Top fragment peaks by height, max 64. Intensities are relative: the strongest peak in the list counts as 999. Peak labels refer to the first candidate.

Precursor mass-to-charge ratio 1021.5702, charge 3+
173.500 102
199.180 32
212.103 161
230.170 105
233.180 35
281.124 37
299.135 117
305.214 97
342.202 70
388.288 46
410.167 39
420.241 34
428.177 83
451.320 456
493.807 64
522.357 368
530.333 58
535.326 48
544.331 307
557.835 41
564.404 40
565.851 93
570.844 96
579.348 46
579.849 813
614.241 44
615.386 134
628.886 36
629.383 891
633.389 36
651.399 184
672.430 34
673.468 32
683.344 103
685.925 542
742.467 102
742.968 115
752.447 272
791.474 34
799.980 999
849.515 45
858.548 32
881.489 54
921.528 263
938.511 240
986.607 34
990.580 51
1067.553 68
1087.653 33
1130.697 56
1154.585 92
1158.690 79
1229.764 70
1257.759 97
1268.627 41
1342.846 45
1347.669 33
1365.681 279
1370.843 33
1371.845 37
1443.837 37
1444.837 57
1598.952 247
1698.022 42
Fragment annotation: 451.320 (y1); 522.357 (y2); 651.399 (y3); 752.447 (y4); 881.489 (y5); 938.511 (y6); 1067.553 (y7); 1154.585 (y8); 1268.627 (y9); 1365.681 (y10); 683.344 (y10++); 673.468 (b3); 858.548 (b5); 986.607 (b7); 493.807 (b7++); 1087.653 (b8); 544.331 (b8++); 1158.690 (b9); 579.849 (b9++); 1257.759 (b10); 629.383 (b10++); 1370.843 (b11); 685.925 (b11++); 742.467 (b12++); 1598.952 (b13); 799.980 (b13++); 1698.022 (b14); 849.515 (b14++); 633.389 (y3-H2O); 1347.669 (y10-H2O); 535.326 (b8-H2O++); 570.844 (b9-H2O++); 791.474 (b13-NH3++); 1130.697 (a9); 1229.764 (a10); 1342.846 (a11); 212.103 (internal-PN); 281.124 (internal-PNS-H2O); 299.135 (internal-PNS); 342.202 (internal-LLD); 428.177 (internal-PNSE); 614.241 (internal-PNSEGE); 305.214 (cleaved tag); 742.968 (b12++ isotope); 1371.845 (b11 isotope)
Peptide call: [+304.2071]-RLVGQGATAVLLDVPNSEGETEAK[+304.2071], probability 0.99
Chemical formula: C120[13C]14H226N32[15N]4O44
Mass error: -0.6 ppm
Bonds covered: 19 of 23
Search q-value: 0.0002
Protein: 3-hydroxyacyl-CoA dehydrogenase type-2 (Hsd17b10, O70351)
Species: Rattus norvegicus
Order not shown by the fragments: R1-V3, G4-Q5, G6-A7

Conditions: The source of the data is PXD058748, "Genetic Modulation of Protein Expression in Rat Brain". The sample analysed here came from Rattus norvegicus. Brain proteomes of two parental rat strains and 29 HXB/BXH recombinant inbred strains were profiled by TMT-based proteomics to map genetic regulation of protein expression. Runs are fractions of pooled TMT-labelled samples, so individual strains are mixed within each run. The sample: material: whole brain. Digestion: trypsin. Recorded with HCD fragmentation (instrument: Orbitrap Fusion).